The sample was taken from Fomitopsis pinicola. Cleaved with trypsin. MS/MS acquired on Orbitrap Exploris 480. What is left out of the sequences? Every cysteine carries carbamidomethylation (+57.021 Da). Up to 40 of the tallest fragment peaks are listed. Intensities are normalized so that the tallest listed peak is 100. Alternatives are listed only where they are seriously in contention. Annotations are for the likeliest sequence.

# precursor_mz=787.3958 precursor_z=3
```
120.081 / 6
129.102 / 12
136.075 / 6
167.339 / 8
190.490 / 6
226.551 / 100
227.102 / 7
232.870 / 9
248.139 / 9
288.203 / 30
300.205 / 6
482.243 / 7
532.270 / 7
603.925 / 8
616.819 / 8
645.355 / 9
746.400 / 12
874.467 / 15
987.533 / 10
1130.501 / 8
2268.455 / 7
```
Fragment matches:
120.081: immonium F
248.139: a2
288.203: y2
532.270: y4
645.355: y5
746.400: y6
874.467: y7
987.533: y8
1130.501: b10-NH3
Best match: QFFCIHGGLSPELQTLEDIR (highly likely)
Chemical formula: C105H162N28O32S | Calculated mass: 2359.1631 Da | Precursor error: +1.1 ppm | Cleavages seen: 6 of 19 | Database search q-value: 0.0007 | Precursor neutral mass: 2359.166 Da | Order not fixed by the main ion series: Q1-E12, E17-D18, I19-R20